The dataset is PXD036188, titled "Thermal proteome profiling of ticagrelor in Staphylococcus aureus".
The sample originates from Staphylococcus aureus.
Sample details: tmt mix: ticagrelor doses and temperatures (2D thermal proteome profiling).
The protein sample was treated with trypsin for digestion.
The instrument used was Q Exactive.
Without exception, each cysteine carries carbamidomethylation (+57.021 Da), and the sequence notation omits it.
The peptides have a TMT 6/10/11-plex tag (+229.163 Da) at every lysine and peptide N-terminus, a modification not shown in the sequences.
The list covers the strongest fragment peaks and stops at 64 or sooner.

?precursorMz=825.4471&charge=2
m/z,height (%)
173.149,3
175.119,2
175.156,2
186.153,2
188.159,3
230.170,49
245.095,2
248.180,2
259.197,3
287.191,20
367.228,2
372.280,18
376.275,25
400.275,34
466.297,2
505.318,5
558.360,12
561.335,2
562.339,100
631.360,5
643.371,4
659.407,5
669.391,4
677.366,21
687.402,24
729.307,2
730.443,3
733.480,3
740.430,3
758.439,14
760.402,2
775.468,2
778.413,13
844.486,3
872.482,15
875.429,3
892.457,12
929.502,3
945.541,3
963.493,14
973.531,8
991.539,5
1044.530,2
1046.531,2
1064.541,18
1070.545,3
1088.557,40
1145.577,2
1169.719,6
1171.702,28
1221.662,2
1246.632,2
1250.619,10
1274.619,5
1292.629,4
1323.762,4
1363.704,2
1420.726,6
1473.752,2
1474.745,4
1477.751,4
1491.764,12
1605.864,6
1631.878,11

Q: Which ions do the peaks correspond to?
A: 376.275 (y1) | 505.318 (y2) | 562.339 (y3) | 677.366 (y4) | 778.413 (y5) | 892.457 (y6) | 963.493 (y7) | 1064.541 (y8) | 1250.619 (y9) | 1363.704 (y10) | 287.191 (b1) | 400.275 (b2) | 687.402 (b4) | 758.439 (b5) | 872.482 (b6) | 973.531 (b7) | 1088.557 (b8) | 1145.577 (b9) | 1274.619 (b10) | 760.402 (y5-H2O) | 875.429 (y6-NH3) | 1046.531 (y8-H2O) | 669.391 (b4-H2O) | 740.430 (b5-H2O) | 1070.545 (b8-H2O) | 259.197 (a1) | 372.280 (a2) | 558.360 (a3) | 659.407 (a4) | 730.443 (a5) | 844.486 (a6) | 945.541 (a7) | 1246.632 (a10) | 230.170 (whole tag)

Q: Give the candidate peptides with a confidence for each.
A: GLWTANTN(deam)GEK [99%]

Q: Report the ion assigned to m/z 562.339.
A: The ion at m/z 562.339 is y3, corresponding to the last 3 residues (GEK), charge 1+.